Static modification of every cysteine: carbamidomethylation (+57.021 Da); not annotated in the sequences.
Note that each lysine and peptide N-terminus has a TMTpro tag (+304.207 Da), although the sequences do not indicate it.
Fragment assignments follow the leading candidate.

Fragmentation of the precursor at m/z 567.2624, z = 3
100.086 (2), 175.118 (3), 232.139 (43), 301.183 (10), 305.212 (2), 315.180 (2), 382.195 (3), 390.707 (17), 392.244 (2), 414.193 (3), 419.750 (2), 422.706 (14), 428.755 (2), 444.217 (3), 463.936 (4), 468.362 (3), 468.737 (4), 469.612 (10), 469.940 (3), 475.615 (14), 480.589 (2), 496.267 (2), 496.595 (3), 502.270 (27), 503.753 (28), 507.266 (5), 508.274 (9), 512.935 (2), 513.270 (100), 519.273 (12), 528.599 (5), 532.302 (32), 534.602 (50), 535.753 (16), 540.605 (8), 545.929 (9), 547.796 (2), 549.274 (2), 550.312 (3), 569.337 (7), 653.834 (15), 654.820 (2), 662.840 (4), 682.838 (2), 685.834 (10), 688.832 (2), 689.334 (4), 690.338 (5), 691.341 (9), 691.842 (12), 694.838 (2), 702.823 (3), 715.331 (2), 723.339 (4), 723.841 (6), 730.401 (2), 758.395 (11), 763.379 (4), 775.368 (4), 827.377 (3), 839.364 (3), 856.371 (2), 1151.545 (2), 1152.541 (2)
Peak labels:
y1 175.118
y2 232.139
y4 444.217
y7^2+ 422.706
y9^2+ 535.753
b1 392.244
b5 856.371
y7-NH3 827.377
y7-CH4SO^2+ 390.707
y7-NH3^2+ 414.193
y9-CH4SO^2+ 503.753
b3-H3PO4 532.302
b5-H3PO4 758.395
b10-H3PO4^2+ 685.834
parent-H3PO4^3+ 534.602
parent-CH4SO^3+ 545.929
intact tag 305.212
Matches: {"SAS[Phospho]PEPM[Oxidation]RPDGR": 0.95}
PTMs: phosphorylation on S3 and oxidation on M7
Error: -4.0 ppm
Bond coverage: 6 of 11
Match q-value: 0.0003
Measured neutral mass: 1698.765 Da
Order not shown by the fragments: A2-S3, P4-E5, P6-R8, P9-D10

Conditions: Sample conditions: fraction: 6. The digesting enzyme was trypsin. Fragmentation used: HCD.